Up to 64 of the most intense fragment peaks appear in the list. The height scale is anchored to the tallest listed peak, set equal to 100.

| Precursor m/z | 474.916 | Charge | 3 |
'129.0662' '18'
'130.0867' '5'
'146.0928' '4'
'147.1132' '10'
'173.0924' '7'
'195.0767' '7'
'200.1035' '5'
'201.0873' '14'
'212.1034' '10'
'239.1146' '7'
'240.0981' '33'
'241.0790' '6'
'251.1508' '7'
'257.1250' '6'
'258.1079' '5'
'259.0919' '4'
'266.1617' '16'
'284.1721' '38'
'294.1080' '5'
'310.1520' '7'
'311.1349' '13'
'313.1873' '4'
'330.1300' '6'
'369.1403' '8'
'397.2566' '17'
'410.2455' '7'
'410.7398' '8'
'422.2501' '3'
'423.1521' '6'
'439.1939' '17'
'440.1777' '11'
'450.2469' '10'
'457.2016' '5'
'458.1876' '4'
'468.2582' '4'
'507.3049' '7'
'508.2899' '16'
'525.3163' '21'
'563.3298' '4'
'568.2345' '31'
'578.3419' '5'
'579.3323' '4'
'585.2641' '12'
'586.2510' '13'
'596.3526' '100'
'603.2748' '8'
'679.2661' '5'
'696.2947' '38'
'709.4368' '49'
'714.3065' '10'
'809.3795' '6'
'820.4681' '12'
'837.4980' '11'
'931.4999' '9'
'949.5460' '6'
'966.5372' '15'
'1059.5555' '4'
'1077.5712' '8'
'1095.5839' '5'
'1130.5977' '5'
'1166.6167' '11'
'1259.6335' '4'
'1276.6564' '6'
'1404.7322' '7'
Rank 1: QQAEEQLAQIHK, confident
Share of listed intensity explained: 80% | Protein: Importin-7 isoform X1 (LOC113508374, A0A7E5X1V3) | Taxon: Trichoplusia ni | Measured neutral mass: 1421.726 Da
Fragment assignments:
- y1, 147.1132
- y2, 284.1721
- y3, 397.2566
- y4, 525.3163
- y5, 596.3526
- y6, 709.4368
- y7, 837.4980
- y8, 966.5372
- y9, 1095.5839
- y10, 1166.6167
- b2, 257.1250
- b4, 457.2016
- b5, 586.2510
- b6, 714.3065
- y1-NH3, 130.0867
- y2-H2O, 266.1617
- y4-H2O, 507.3049
- y4-NH3, 508.2899
- y7-NH3, 820.4681
- y7-NH3++, 410.7398
- y9-H2O, 1077.5712
- y11-H2O, 1276.6564
- b2-H2O, 239.1146
- b2-NH3, 240.0981
- b3-H2O, 310.1520
- b3-NH3, 311.1349
- b4-H2O, 439.1939
- b4-NH3, 440.1777
- b5-H2O, 568.2345
- b6-H2O, 696.2947
- b7-H2O, 809.3795
- internal AE-CO, 173.0924
- internal QA, 200.1035
- internal AE, 201.0873
- internal IH, 251.1508
- internal EQ, 258.1079
- internal EE, 259.0919
- internal QLA, 313.1873
- internal AEE, 330.1300
- internal AQIH, 450.2469
- internal QAEE, 458.1876

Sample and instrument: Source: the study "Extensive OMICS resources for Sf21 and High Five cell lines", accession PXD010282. The study's record names Spodoptera frugiperda and Trichoplusia ni. Sample details: strain: High Five; material: cells; extract: tryptic peptides, high pH reversed-phase prefractionated; method: MaxQuant Andromeda peak list, HCD FTMS. Proteolysis was carried out with trypsin. Fragments with a clear isotope pattern were recalculated as singly charged ions.